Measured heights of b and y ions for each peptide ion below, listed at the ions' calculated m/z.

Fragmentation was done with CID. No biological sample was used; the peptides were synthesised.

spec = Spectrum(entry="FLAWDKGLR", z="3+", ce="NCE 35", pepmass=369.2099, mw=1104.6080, m_z=np.array([423.235,479.777,261.160,387.716,345.224,588.346]), RelativeIntensity=np.array([100.0,18.0,12.0,5.0,2.0,2.0]), assignment=["y7^2","y8^2","b2","y6^2","y3","y5"])

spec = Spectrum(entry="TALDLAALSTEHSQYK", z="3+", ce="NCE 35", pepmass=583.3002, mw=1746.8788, m_z=np.array([788.404,731.862,617.807,674.349,823.923,173.092,490.228,286.176,401.203,546.770,514.287]), RelativeIntensity=np.array([100.0,29.0,11.0,9.0,5.0,3.0,3.0,2.0,2.0,2.0,1.0]), assignment=["y14^2","y13^2","y11^2","y12^2","y15^2","b2","y8^2","b3","b4","y9^2","b5"])

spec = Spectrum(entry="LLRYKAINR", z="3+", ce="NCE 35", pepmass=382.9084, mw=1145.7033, m_z=np.array([473.283,517.317,402.246,460.775,289.162,373.240,337.721,674.435,429.782,546.340,237.145,175.119,227.175,745.472,201.627,301.193,486.803,601.378,764.441]), RelativeIntensity=np.array([100.0,72.0,66.0,46.0,39.0,35.0,31.0,28.0,10.0,9.0,8.0,7.0,6.0,4.0,3.0,3.0,2.0,2.0,1.0]), assignment=["y4","y8^2","y3","y7^2","y2","b6^2","b5^2","b5","b7^2","b4","y4^2","y1","b2","b6","y3^2","y5^2","b8^2","y5","y6"])

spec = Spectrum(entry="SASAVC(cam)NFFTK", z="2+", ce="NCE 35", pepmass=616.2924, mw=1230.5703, m_z=np.array([816.371,537.258,915.439,416.214,656.340,395.229,986.476,1073.508,1085.472,317.146,542.297,576.245,984.424,837.356,248.160,458.223,246.108,572.776,690.288,493.742]), RelativeIntensity=np.array([100.0,78.0,46.0,24.0,22.0,18.0,15.0,15.0,12.0,9.0,9.0,9.0,9.0,8.0,7.0,7.0,3.0,3.0,3.0,1.0]), assignment=["y6","y9^2","y7","b5","y5","y3","y8","y9","b10","b4","y4","b6","b9","b8","y2","y7^2","b3","y10^2","b7","y8^2"])

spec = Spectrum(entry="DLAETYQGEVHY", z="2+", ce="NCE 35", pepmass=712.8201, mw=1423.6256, m_z=np.array([996.442,604.273,895.394,598.765,1125.485,821.368,622.283,732.331,530.246,693.309,1196.522,429.198,547.251,1106.500,300.155,319.140,878.389,229.118,418.208,1007.432,498.725,563.246,655.307,366.669,1243.559]), RelativeIntensity=np.array([100.0,96.0,77.0,59.0,51.0,38.0,35.0,35.0,31.0,31.0,26.0,23.0,21.0,20.0,19.0,19.0,17.0,15.0,14.0,14.0,5.0,5.0,4.0,2.0,2.0]), assignment=["y8","y5","y7","y10^2","y9","b7","b11^2","y6","b5","b6","y10","b4","y4","b10","b3","y2","b8","b2","y3","b9","y8^2","y9^2","y11^2","y6^2","b11"])